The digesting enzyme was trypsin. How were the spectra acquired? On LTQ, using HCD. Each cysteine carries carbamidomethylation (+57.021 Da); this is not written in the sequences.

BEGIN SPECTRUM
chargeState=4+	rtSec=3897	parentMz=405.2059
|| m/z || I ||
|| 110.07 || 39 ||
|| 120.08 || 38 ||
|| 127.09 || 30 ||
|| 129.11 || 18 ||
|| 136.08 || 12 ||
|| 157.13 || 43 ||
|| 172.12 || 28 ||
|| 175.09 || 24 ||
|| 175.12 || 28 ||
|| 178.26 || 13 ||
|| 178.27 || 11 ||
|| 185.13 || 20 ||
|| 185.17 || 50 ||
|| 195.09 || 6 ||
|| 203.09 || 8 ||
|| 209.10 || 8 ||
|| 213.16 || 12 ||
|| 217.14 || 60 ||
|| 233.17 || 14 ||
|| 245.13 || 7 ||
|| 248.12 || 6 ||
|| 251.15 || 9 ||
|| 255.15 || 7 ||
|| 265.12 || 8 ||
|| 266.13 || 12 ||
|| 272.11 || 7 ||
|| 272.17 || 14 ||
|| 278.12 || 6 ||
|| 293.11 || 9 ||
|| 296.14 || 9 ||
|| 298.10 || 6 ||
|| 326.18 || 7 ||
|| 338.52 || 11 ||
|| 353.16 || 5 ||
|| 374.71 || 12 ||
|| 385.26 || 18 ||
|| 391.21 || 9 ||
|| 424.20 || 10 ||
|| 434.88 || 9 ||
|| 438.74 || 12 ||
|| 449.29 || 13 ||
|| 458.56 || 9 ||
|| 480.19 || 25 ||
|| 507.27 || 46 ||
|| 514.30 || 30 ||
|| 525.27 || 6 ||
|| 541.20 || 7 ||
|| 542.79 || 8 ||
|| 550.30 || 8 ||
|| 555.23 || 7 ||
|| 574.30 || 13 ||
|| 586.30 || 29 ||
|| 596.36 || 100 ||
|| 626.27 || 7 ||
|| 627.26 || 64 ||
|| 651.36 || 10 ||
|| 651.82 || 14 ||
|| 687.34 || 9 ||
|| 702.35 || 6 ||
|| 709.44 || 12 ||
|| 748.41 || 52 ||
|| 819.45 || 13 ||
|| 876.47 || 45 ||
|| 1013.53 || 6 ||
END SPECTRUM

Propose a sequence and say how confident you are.
  MLAMSAHGAPHELPR | secure

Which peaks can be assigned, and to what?
- 110.07: immonium H
- 157.13: int LA-CO
- 175.09: int AM-CO
- 175.12: y1+
- 185.13: int LA
- 195.09: int HG
- 203.09: int AM
- 209.10: int AH
- 217.14: a2+
- 245.13: b2+
- 255.15: y2-NH3+
- 266.13: int AHG
- 272.17: y2+
- 278.12: int SAH-H2O
- 296.14: int SAH
- 326.18: y5++
- 338.52: y9+++
- 353.16: int SAHG
- 374.71: y6++
- 385.26: y3+
- 391.21: y11+++
- 434.88: y12+++
- 438.74: y8++
- 458.56: y13+++
- 507.27: y9++
- 514.30: y4+
- 542.79: y10++
- 574.30: int PHELP
- 586.30: y11++
- 651.36: y5+
- 651.82: y12++
- 687.34: y13++
- 748.41: y6+
- 819.45: y7+
- 876.47: y8+
- 1013.53: y9+

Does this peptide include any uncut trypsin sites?
No missed cleavages.

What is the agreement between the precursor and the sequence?
Calculated m/z 405.2052 implies an error of +1.8 ppm.

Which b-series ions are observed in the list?
b2.

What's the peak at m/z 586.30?
Identity of m/z 586.30: y11++ - the last 11 residues (SAHGAPHELPR), charge 2+.